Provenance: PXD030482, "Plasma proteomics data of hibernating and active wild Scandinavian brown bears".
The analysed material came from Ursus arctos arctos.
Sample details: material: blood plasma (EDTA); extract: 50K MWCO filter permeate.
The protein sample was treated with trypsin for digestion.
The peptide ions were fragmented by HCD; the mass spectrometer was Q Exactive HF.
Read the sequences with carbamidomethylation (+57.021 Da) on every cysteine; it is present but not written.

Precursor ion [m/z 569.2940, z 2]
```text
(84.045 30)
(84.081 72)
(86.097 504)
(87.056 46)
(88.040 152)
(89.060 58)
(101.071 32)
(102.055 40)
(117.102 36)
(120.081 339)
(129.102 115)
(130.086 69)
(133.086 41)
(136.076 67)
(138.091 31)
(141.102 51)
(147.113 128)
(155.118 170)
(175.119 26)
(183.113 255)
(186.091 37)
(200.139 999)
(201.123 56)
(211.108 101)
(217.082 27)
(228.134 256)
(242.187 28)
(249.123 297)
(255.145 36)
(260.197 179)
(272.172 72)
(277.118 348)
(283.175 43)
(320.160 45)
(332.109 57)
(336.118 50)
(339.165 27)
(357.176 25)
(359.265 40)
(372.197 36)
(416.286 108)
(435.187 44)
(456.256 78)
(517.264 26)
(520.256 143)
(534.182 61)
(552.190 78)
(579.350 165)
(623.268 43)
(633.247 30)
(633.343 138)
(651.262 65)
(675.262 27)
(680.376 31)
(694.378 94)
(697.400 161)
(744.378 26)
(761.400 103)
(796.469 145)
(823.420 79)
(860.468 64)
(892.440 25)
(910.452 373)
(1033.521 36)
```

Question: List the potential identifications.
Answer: NLSEDYGVLK [confident]

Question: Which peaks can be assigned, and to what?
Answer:
147.113,y1
260.197,y2
359.265,y3
416.286,y4
579.350,y5
694.378,y6
823.420,y7
910.452,y8
228.134,b2
129.102,y1-H2O
130.086,y1-NH3
242.187,y2-H2O
892.440,y8-H2O
211.108,b2-NH3
87.056,a1
200.139,a2
183.113,int LS-H2O
201.123,int LS
217.082,int SE
320.160,int YGV
332.109,int SED
336.118,int DYG
435.187,int DYGV
84.045,immonium E-H2O
84.081,immonium K-NH3
86.097,immonium L/I
88.040,immonium D
102.055,immonium E
136.076,immonium Y